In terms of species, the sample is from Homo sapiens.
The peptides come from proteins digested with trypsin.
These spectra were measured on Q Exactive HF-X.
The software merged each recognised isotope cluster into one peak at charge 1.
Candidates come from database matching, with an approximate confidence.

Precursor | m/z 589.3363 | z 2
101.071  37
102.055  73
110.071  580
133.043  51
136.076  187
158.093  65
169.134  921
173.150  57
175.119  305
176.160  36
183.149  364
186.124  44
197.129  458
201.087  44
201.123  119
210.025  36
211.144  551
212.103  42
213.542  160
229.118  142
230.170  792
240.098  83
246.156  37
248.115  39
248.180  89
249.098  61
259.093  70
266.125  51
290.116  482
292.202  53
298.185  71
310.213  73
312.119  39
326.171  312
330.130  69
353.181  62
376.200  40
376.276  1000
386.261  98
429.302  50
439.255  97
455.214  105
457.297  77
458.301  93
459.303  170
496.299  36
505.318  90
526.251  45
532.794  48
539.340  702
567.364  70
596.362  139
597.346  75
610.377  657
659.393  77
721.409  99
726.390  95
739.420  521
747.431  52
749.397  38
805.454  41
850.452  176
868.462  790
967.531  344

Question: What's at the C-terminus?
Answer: Lysine, K.

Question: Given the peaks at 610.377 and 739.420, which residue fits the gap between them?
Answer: The step is 129.043; glutamate (E) has residue mass 129.043 and matches it.

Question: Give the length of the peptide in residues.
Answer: Peptide length = 8 residues.

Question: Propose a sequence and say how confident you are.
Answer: LPVEEAYK[TMT6plex]
Conf.: 99%

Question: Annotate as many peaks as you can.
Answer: 376.276 y1, 169.134 int. PV-CO, 230.170 whole tag, 868.462 y5, 539.340 y2, 610.377 y3, 211.144 b2, 739.420 y4, 197.129 int. PV, 183.149 a2, 967.531 y6, 326.171 int. PVE, 136.076 Imm-Y, 850.452 y5-H2O, 229.118 int. VE, 201.123 int. VE-CO, 455.214 int. PVEE, 721.409 y4-H2O, 439.255 b4, 102.055 Imm-E, 310.213 b3, 259.093 int. EE, 330.130 int. EEA, 292.202 b3-H2O, 532.794 y7++, 526.251 int. PVEEA, 201.087 int. EA, 312.119 int. EEA-H2O

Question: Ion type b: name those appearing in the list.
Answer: b2, b3 and b4.

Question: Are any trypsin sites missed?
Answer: No, none.